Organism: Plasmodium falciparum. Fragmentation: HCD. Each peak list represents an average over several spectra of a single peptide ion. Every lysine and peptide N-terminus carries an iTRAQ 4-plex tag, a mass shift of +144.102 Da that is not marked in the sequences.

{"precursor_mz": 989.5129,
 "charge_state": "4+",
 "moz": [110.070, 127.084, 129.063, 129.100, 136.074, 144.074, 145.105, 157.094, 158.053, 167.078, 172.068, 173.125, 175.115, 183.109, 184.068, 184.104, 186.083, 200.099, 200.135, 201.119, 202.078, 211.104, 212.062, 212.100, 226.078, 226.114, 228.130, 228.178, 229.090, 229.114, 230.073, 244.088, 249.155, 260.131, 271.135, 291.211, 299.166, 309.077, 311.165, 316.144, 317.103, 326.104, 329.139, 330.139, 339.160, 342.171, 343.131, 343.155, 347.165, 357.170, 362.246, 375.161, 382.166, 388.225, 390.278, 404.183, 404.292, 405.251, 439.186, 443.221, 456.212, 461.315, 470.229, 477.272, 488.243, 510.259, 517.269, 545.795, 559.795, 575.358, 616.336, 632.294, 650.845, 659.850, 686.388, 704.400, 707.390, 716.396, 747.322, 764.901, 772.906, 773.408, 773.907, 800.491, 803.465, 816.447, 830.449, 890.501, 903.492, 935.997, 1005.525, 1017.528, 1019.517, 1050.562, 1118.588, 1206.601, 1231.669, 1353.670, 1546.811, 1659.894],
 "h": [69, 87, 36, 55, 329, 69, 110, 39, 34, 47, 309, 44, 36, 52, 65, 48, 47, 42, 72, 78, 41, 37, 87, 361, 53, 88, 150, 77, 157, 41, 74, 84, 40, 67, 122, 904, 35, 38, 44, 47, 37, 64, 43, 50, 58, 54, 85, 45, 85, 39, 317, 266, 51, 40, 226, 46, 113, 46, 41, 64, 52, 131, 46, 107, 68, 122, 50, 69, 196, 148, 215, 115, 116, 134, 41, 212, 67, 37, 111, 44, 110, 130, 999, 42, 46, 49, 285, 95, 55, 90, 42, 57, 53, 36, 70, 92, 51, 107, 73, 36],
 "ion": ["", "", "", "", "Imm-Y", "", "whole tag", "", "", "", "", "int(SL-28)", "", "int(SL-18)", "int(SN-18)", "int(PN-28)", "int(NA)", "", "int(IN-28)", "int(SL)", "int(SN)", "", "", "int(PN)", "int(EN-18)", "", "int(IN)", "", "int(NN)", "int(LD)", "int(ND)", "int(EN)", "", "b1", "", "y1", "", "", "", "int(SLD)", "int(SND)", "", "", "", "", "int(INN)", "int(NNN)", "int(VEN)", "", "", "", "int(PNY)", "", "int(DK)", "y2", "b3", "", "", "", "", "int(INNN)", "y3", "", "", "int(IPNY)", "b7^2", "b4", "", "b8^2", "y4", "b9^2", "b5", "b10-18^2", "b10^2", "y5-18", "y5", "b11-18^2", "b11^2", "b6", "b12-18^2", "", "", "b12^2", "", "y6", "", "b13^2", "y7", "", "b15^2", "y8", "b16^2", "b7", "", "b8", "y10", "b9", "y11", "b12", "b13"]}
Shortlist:
1) DGSLDDKVISIDIPNYINNNIFSNDSVENAVK: 99%
Elemental formula: C164[13C]9H276N43[15N]3O59; Matched intensity: 72%